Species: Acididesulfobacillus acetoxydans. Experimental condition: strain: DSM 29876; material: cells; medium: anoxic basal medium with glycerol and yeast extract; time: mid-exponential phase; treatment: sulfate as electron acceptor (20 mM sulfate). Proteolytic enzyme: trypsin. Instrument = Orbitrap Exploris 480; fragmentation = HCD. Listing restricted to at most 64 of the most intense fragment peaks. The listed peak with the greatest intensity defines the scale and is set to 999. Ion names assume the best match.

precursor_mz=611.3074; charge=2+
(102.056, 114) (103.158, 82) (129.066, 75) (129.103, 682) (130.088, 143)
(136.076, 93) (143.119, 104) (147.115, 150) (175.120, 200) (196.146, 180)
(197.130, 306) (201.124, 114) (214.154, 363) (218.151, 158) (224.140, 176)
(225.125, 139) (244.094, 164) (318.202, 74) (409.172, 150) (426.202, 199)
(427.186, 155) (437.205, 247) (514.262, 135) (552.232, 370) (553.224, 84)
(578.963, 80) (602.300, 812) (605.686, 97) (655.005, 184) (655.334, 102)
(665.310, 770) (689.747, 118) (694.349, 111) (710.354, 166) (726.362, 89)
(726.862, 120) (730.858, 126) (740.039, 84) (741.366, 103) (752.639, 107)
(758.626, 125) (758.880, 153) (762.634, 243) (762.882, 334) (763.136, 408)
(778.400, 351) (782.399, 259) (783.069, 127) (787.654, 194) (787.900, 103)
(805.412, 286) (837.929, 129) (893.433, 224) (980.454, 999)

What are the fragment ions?
  175.120 y1 +R
  437.205 y3 +MM
  552.232 y4 +D
  665.310 y5 +L
  778.400 y6 +I
  893.433 y7 +D
  980.454 y8 +S
  224.140 b2-18
  225.125 b2-17
  426.202 b4-18
  427.186 b4-17
  214.154 a2
  602.300 p-18^2
  201.124 internal LS

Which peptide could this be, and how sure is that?
QLSDILDMMR, almost certain

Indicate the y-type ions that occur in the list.
y1, y3, y4, y5, y6, y7 and y8.

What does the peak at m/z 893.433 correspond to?
m/z 893.433 represents y7, namely the last 7 residues (DILDMMR), charge 1+.